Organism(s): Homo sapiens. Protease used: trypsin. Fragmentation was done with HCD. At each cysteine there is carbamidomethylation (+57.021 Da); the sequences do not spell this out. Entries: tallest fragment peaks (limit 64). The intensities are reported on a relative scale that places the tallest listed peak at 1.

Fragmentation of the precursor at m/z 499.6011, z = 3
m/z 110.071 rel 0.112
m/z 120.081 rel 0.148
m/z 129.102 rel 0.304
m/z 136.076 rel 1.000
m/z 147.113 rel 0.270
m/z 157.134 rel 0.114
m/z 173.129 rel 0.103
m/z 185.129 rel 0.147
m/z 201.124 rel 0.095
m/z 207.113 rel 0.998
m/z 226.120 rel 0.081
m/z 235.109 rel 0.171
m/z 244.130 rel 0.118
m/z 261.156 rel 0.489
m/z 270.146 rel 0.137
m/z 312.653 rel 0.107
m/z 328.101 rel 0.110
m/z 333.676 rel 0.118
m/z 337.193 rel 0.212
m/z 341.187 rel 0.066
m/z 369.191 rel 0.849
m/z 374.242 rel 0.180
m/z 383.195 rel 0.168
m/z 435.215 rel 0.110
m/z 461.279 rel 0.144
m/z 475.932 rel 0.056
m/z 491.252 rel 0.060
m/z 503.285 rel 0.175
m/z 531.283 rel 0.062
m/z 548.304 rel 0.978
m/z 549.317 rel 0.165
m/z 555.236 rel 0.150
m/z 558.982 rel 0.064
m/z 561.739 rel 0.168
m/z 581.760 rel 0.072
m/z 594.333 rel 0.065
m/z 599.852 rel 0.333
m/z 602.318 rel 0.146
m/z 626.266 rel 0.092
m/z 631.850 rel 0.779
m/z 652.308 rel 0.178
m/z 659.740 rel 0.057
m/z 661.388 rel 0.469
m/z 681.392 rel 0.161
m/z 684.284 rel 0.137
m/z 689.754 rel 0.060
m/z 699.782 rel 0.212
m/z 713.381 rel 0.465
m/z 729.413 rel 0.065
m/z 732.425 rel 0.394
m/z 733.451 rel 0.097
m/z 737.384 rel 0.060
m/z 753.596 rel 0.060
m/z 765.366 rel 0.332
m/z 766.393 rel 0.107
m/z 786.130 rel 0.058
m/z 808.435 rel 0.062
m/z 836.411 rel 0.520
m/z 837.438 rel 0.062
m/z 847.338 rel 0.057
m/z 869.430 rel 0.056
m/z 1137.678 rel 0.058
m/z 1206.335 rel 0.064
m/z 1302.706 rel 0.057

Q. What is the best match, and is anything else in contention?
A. AYGRM(+15.99)GLALSSLNK
Posterior probability: 0.99

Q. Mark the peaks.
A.
y1-18	129.102
imm Y	136.076
y1	147.113
int(LA-28)	157.134
int(LS-28)	173.129
int(LA)	185.129
int(LS)	201.124
a2	207.113
b2	235.109
y2-17	244.130
y2	261.156
y3	374.242
b7^2+	383.195
y4	461.279
y5-17	531.283
y5	548.304
y11-18^2+	594.333
y12-64^2+	599.852
y12^2+	631.850
y6	661.388
y13^2+	713.381
y7	732.425
b7	765.366
b8	836.411